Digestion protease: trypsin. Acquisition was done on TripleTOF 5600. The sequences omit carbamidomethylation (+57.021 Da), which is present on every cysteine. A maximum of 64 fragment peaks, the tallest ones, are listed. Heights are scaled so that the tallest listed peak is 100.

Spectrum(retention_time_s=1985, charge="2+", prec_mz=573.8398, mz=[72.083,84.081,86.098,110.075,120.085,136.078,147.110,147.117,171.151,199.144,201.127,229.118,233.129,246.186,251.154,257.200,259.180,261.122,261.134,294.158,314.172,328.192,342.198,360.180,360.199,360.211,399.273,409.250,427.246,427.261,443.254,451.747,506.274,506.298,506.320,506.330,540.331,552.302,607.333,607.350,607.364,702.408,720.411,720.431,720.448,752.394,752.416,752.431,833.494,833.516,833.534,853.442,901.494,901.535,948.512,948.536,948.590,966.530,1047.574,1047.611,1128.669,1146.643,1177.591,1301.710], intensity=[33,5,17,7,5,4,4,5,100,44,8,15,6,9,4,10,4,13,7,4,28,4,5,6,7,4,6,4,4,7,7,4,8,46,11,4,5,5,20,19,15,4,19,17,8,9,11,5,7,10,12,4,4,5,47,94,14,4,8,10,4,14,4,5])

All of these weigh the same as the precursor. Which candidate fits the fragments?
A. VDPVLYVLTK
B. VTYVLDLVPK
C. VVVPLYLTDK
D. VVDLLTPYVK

Candidate D. Totals of matched b and y ions: 2 for A, 3 for B, 5 for C and 14 for D.

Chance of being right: 0.99
Annotated peaks: 147.110 is y1 | 246.186 is y2 | 409.250 is y3 | 506.298 is y4 | 607.350 is y5 | 720.431 is y6 | 833.516 is y7 | 948.536 is y8 | 1047.611 is y9 | 199.144 is b2 | 314.172 is b3 | 427.261 is b4 | 540.331 is b5 | 901.494 is b8 | 702.408 is y6-H2O | 171.151 is a2 | 229.118 is int(DL) | 233.129 is int(PY-CO) | 261.122 is int(PY) | 443.254 is int(DLLT) | 72.083 is imm. V | 84.081 is imm. K-NH3 | 86.098 is imm. L/I | 136.078 is imm. Y